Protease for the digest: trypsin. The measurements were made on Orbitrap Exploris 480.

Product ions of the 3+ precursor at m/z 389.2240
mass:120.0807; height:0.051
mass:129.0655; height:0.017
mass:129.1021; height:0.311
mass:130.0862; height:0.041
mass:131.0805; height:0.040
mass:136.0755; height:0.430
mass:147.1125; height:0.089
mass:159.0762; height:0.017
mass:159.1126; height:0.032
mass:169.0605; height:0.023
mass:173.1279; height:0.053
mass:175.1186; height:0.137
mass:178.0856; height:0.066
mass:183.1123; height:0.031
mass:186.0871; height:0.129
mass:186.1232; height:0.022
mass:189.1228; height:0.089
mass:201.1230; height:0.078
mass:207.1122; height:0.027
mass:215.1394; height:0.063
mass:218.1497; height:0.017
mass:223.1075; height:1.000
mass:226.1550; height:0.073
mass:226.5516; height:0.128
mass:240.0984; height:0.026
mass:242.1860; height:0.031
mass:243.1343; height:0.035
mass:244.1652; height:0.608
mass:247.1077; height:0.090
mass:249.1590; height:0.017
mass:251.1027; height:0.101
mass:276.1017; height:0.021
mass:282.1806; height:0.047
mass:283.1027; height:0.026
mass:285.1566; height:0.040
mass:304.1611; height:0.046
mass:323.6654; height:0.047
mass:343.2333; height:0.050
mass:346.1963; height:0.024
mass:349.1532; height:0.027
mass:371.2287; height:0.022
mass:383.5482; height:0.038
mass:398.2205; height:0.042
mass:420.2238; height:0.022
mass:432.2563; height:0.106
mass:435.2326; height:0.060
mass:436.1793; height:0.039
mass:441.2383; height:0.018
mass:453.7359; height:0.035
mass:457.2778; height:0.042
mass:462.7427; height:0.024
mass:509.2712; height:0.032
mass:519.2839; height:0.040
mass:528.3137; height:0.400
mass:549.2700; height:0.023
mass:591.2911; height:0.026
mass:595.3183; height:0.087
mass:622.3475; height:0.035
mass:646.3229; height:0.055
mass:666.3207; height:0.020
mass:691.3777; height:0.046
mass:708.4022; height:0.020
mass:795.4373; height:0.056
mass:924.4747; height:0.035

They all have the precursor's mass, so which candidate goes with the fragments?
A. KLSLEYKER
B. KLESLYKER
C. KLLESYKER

The answer is KLESLYKER, option B. Match counts for b and y ions: 8 for A, 12 for B and 8 for C.

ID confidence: 0.99
Labelled peaks: 136.0755 imm(Y), 175.1186 y1, 242.1860 b2, 304.1611 y2, 343.2333 a3, 371.2287 b3, 383.5482 prec-NH3+++, 398.2205 y6++, 432.2563 y3, 441.2383 b4-NH3, 453.7359 y7-H2O++, 462.7427 y7++, 519.2839 y8++, 595.3183 y4, 691.3777 y5-NH3, 708.4022 y5, 795.4373 y6, 924.4747 y7